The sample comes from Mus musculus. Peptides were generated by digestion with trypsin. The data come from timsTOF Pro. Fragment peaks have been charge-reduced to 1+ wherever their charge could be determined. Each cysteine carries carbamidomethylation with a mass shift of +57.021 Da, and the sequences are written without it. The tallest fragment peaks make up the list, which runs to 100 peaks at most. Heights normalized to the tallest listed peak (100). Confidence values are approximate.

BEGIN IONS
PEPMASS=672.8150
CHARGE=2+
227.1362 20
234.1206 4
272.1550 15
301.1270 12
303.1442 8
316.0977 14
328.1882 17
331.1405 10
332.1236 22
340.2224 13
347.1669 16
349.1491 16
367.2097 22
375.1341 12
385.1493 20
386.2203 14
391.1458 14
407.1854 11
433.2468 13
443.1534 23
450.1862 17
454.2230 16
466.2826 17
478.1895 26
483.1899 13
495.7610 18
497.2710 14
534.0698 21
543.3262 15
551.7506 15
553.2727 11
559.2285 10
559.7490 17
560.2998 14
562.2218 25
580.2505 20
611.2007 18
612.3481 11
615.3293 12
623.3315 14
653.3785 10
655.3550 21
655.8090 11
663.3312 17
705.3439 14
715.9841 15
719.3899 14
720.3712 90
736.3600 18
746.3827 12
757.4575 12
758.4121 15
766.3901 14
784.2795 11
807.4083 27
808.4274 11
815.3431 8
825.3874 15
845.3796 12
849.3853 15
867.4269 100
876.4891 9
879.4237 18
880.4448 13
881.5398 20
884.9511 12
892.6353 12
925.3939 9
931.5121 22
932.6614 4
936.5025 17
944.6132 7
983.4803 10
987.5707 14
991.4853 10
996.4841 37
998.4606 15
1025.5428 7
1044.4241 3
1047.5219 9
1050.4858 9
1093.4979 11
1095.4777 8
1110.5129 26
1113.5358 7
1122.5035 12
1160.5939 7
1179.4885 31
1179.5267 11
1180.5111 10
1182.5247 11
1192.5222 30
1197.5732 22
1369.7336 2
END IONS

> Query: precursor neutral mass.
In daltons, 1343.615, from (m/z − 1.00728) × 2.

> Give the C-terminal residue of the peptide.
Lysine (K)

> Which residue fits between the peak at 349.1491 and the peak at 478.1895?
Measured gap 129.0404 versus residue mass 129.0426: a match to glutamate (E).

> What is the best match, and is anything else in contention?
FSNEFSTFTHK
Est. probability: 99%

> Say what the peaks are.
b3-H2O+: 331.1405
b3-NH3+: 332.1236
b3+: 349.1491
y3-H2O+: 367.2097
b4+: 478.1895
y5-H2O+: 615.3293
y6+: 720.3712
y7+: 867.4269
y8+: 996.4841
b9-NH3+: 1044.4241
y9-NH3+: 1093.4979
y9+: 1110.5129
y10-H2O+: 1179.5267
b10-H2O+: 1180.5111
y10+: 1197.5732

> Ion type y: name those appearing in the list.
y6, y7, y8, y9 and y10.